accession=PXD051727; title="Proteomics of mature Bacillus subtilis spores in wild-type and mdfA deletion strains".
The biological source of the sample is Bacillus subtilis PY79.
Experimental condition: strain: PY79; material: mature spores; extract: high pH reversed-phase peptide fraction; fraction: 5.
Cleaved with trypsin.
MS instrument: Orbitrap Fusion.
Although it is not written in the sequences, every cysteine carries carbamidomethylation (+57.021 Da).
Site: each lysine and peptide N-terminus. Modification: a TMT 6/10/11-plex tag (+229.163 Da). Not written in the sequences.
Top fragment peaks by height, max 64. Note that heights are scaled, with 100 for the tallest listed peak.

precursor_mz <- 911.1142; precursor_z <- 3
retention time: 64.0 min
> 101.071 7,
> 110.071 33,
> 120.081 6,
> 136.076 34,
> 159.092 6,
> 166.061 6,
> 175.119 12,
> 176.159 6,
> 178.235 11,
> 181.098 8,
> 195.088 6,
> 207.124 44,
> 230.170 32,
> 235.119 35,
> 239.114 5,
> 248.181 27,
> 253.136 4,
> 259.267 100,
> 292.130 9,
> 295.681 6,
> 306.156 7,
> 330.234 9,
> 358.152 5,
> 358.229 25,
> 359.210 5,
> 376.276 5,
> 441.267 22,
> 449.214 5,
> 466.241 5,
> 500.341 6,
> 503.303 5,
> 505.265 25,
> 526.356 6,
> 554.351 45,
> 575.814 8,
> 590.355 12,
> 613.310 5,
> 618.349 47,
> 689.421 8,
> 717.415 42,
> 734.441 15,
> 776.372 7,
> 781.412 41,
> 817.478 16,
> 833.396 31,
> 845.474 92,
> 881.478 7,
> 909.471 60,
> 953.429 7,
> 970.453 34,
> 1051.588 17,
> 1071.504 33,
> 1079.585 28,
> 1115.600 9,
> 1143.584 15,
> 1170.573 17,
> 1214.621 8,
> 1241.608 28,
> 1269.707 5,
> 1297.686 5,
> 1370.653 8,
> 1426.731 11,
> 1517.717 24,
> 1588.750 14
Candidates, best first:
* QM[Oxidation]IYQPHAFEAVTHGYFYQR: 0.99
Modifications: oxidation on M2; Calculated monoisotopic mass: 2730.3216 Da; Precursor error: -0.3 ppm; Explained intensity: 77%; Bond coverage: 17 of 19; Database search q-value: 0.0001; Source protein: Cell wall hydrolase CwlJ (cwlJ, P42249); Taxon: Bacillus subtilis; Observed mass: 2730.321 Da; Order not shown by the fragments: P6-H7, Y18-Q19
Assignments: Q immonium (101.071), H immonium (110.071), F immonium (120.081), Y immonium (136.076), y1 (175.119), internal HG (195.088), internal PH-CO (207.124), cleaved tag (230.170), internal PH (235.119), internal TH (239.114), internal YQ (292.130), internal PHA (306.156), a1 (330.234), internal HGY (358.152), b1 (358.229), b2-CH4SO (441.267), y3-NH3 (449.214), y3 (466.241), b2 (505.265), b3-CH4SO (554.351), a3 (590.355), y4 (613.310), b3 (618.349), b4-CH4SO (717.415), y5 (776.372), b4 (781.412), y6 (833.396), b5-CH4SO (845.474), a5 (881.478), b5 (909.471), y7-NH3 (953.429), y7 (970.453), y8 (1071.504), b7-CH4SO (1079.585), b7 (1143.584), y9 (1170.573), b8 (1214.621), y10 (1241.608), b9-CH4SO (1297.686), y11 (1370.653), b10-CH4SO (1426.731), y12 (1517.717), y13 (1588.750)